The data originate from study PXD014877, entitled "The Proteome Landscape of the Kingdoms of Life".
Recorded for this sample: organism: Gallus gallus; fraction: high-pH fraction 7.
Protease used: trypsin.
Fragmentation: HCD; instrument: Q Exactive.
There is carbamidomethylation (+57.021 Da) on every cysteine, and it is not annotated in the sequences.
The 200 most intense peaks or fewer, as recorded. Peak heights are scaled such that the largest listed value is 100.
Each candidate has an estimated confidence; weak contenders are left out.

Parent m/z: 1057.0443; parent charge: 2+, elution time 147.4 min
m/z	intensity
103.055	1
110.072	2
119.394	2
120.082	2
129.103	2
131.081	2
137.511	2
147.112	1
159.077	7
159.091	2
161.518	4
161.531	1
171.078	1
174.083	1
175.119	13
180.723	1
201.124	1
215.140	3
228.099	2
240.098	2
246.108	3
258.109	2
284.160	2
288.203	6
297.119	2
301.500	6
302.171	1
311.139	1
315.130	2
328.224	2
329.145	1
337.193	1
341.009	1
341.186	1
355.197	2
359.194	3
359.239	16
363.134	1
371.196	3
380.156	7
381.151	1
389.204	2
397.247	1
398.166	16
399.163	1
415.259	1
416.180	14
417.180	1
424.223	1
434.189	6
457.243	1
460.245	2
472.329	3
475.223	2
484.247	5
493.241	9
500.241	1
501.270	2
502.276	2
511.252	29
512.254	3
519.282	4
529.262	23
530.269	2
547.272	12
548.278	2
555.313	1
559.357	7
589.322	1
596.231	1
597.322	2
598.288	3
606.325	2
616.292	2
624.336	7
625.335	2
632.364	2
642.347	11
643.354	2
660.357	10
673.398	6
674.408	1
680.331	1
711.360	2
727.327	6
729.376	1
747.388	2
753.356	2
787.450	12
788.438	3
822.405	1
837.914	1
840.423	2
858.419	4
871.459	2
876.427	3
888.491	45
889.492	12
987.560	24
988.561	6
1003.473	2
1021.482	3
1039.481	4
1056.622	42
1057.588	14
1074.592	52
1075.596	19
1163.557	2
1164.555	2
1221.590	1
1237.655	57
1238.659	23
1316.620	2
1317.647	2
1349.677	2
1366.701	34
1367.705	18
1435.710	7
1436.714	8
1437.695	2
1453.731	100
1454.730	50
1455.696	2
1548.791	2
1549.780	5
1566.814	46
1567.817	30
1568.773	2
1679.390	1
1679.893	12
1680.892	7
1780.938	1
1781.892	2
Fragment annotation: 175.119 y1 +R, 288.203 y2 +L, 359.239 y3 +A, 472.329 y4 +I, 559.357 y5 +S, 673.398 y6 +N, 787.450 y7 +N, 888.491 y8 +T, 987.560 y9 +V, 1074.592 y10 +S, 1237.655 y11 +Y, 1366.701 y12 +E, 1453.731 y13 +S, 1566.814 y14 +L, 1679.893 y15 +L, 1780.938 y16 +T, 159.077 b2 +SA, 246.108 b3 +S, 434.189 b5 +ST, 547.272 b6 +L, 660.357 b7 +L, 747.388 b8 +S, 876.427 b9 +E, 871.459 y8-NH3, 1349.677 y12-NH3, 1435.710 y13-H2O, 1436.714 y13-NH3, 1548.791 y14-H2O, 1549.780 y14-NH3, 228.099 b3-H2O, 315.130 b4-H2O, 416.180 b5-H2O, 529.262 b6-H2O, 642.347 b7-H2O, 729.376 b8-H2O, 858.419 b9-H2O, 1021.482 b10-H2O, 131.081 a2, 519.282 a6, 632.364 a7, 201.124 internal-LS, 215.140 internal-TL, 284.160 internal-STL-H2O, 302.171 internal-STL, 328.224 internal-TLL, 389.204 internal-SSTL, 415.259 internal-STLL, 417.180 b5-H2O isotope, 530.269 b6-H2O isotope, 548.278 b6 isotope, 643.354 b7-H2O isotope, 889.492 y8 isotope, 988.561 y9 isotope, 1075.596 y10 isotope, 1238.659 y11 isotope, 1367.705 y12 isotope, 1454.730 y13 isotope, 1567.817 y14 isotope, 1680.892 y15 isotope
Putative IDs:
#1 SASSTLLSEYSVTNNSIALR (high, 99%)
Elemental formula: C89H149N25O34 | Theoretical neutral mass: 2112.0699 Da | Error: +2.0 ppm | Matched intensity: 75% | Bonds covered: 18 of 19 | Species: Gallus gallus | Peptide ends: one end was not made by the enzyme | Residues whose order the peaks leave open: S1-A2